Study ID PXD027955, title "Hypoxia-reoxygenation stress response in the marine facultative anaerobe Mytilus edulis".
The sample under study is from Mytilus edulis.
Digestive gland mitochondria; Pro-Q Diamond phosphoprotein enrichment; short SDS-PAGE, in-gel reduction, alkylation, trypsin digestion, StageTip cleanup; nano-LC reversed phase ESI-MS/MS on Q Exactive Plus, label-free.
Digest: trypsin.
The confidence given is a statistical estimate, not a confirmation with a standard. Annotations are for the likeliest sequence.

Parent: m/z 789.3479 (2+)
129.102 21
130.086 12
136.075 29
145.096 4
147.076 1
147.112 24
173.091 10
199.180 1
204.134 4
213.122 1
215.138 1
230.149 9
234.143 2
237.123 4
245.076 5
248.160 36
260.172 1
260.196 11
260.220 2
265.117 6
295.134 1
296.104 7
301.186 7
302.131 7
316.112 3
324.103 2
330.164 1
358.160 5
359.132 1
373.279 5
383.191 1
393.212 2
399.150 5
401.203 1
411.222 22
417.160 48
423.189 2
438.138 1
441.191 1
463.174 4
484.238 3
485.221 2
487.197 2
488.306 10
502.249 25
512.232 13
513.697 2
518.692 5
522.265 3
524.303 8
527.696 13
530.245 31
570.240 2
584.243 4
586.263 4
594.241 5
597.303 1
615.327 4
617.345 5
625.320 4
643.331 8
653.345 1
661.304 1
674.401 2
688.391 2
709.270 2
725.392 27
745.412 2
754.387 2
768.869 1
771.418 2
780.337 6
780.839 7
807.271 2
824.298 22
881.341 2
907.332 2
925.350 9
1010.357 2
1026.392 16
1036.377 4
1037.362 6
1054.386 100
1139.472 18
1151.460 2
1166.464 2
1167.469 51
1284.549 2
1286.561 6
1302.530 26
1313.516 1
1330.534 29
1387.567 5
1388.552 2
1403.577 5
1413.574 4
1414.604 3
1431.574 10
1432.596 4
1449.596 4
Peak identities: y1 +K = 147.11; y2 +T = 248.16; y3 +Y = 411.22; y4 +I = 524.30; y5 +E = 653.35; y6 +T = 754.39; b2 +C(cam)Y = 324.10; b3 +N = 438.14; b4 +R = 594.24; b5 +D = 709.27; b6 +D = 824.30; b7 +T = 925.35; b7²⁺ = 463.17; b8 +E = 1054.39; b8²⁺ = 527.70; b9 +I = 1167.47; b9²⁺ = 584.24; b10 +Y = 1330.53; b11 +T = 1431.57; y1-H2O = 129.10; y1-NH3 = 130.09; y2-H2O = 230.15; y3-H2O = 393.21; b6-NH3 = 807.27; b7-H2O = 907.33; b8-H2O = 1036.38; b8-NH3 = 1037.36; b8-H2O²⁺ = 518.69; b10-NH3 = 1313.52; b11-H2O = 1413.57; a2 = 296.10; a8 = 1026.39; a9 = 1139.47; a10 = 1302.53; a11 = 1403.58; p-H2O²⁺ = 780.34; p-NH3²⁺ = 780.84; YT-CO internal = 237.12; YT internal = 265.12; Imm-Y = 136.08
First choice: C(cam)YNRDDTEIYTK [high]
Monoisotopic mass: 1576.6828 Da | Error: -1.0 ppm | Backbone bonds with an ion: 10 of 11 | Precursor neutral mass: 1576.681 Da | Residues whose order the peaks leave open: C1-Y2